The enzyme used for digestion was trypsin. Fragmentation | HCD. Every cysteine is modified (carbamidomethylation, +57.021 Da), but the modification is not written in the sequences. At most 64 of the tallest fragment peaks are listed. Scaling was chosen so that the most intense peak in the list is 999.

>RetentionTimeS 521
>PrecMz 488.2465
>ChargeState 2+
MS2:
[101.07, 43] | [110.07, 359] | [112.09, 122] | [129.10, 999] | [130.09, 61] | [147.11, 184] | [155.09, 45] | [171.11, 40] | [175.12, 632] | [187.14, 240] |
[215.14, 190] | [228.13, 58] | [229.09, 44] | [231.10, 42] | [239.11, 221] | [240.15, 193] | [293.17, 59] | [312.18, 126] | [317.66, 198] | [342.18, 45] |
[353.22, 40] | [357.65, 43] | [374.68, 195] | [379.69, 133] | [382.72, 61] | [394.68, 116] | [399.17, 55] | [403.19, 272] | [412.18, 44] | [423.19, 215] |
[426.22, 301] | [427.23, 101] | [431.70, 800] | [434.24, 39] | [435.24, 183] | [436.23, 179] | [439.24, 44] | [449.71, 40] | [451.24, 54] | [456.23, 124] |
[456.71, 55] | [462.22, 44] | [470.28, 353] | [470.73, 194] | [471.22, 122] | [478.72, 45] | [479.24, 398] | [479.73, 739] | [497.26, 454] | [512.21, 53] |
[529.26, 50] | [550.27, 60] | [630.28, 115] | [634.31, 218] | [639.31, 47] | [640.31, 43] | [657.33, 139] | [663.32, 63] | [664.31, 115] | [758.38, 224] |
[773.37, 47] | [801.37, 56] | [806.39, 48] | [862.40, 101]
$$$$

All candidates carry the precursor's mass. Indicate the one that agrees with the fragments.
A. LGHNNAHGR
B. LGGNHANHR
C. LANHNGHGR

LGGNHANHR, listed as B.

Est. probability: 0.99
Fragment matches: 175.12 y1, 312.18 y2, 426.22 y3, 497.26 y4, 634.31 y5, 317.66 y5(2+), 374.68 y6(2+), 403.19 y7(2+), 862.40 y8, 431.70 y8(2+), 171.11 b2, 228.13 b3, 342.18 b4, 479.24 b5, 550.27 b6, 664.31 b7, 801.37 b8, 394.68 y7-17(2+), 423.19 y8-17(2+), 451.24 a5, 479.73 precursor-17(2+), 229.09 internal-GGN, 110.07 H immonium, 112.09 R-17 immonium